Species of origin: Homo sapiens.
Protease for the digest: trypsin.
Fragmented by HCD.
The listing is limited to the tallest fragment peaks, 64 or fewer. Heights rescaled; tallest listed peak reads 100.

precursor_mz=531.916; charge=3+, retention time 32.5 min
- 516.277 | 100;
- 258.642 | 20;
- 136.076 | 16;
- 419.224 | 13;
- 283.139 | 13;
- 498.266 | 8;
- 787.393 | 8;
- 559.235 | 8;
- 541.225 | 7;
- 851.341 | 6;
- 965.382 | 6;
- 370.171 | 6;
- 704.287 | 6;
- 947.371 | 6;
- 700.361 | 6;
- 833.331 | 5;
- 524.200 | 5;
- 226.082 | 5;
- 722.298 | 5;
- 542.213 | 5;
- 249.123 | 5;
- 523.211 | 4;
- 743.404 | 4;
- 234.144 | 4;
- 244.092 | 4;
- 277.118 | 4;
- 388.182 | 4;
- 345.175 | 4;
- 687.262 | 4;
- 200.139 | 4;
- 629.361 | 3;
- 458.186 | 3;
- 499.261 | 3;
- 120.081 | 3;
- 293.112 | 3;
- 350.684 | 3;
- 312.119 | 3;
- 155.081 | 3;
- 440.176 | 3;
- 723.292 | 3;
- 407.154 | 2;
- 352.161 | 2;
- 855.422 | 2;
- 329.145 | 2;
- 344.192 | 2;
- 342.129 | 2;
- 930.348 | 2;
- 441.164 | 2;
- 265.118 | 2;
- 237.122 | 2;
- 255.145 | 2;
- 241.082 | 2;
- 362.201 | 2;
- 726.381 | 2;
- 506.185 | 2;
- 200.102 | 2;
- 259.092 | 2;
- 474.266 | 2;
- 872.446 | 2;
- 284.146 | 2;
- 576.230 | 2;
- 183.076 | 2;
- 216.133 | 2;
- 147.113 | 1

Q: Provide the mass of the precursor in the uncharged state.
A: 1592.726 Da; that is (m/z − 1.00728) times 3.

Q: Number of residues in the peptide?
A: A total of 14 residues.

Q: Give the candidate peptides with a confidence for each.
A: QAEETYENIPGQSK
Certainty: 99%

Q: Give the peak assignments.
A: 136.08 (Imm-Y); 147.11 (y1); 155.08 (internal PG); 183.08 (b2-NH3); 200.10 (b2); 216.13 (y2-H2O); 226.08 (internal EN-H2O); 234.14 (y2); 237.12 (internal TY-CO); 241.08 (internal EE-H2O); 244.09 (internal EN); 258.64 (y5++); 259.09 (internal EE); 265.12 (internal TY); 283.14 (internal PGQ); 293.11 (internal YE); 312.12 (b3-NH3); 329.15 (b3); 344.19 (y3-H2O); 345.18 (y3-NH3); 362.20 (y3); 370.17 (internal PGQS); 407.15 (internal YEN); 419.22 (y4); 440.18 (b4-H2O); 441.16 (b4-NH3); 458.19 (b4); 498.27 (y5-H2O); 516.28 (y5); 541.23 (b5-H2O); 542.21 (b5-NH3); 559.24 (b5); 629.36 (y6); 704.29 (b6-H2O); 722.30 (b6); 726.38 (y7-NH3); 743.40 (y7); 833.33 (b7-H2O); 851.34 (b7); 855.42 (y8-NH3); 872.45 (y8); 947.37 (b8-H2O); 965.38 (b8)

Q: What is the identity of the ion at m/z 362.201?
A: Assignment for m/z 362.201: y3, i.e. the last 3 residues (QSK), charge 1+.

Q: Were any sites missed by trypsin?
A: There are none.